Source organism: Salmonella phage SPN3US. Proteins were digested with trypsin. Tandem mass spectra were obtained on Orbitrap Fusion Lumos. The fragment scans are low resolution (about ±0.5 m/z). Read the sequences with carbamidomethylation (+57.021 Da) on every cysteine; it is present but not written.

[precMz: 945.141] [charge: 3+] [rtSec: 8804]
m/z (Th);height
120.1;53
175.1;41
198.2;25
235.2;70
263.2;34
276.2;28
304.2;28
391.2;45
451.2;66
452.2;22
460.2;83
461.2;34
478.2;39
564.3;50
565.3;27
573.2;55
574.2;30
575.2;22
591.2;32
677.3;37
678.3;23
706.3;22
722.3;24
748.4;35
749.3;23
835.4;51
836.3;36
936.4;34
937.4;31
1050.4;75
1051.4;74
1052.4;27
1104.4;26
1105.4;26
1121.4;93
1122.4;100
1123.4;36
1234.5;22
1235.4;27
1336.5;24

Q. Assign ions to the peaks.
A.
y1: 175.1
y2: 304.2
y3: 451.2
y4: 564.3
y5: 677.3
y6: 748.4
y7: 835.4
y8: 936.4
y9: 1050.4
y10: 1121.4
y11: 1234.5
y21²⁺: 1122.4
b2: 263.2
b3: 391.2
b4: 478.2
b5: 591.2
b6: 722.3
b4-H2O: 460.2
b5-H2O: 573.2
a2: 235.2
F immonium: 120.1
y3 iso1: 452.2
b4-H2O iso1: 461.2

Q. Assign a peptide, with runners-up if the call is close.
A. DFQSLMAGETSFLATLANTSALLFER
ID confidence: 99%

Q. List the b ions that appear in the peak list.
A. b2, b3, b4, b5 and b6.

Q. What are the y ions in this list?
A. y1, y2, y3, y4, y5, y6, y7, y8, y9, y10, y11 and y21.

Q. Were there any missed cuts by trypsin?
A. Missed sites: 0.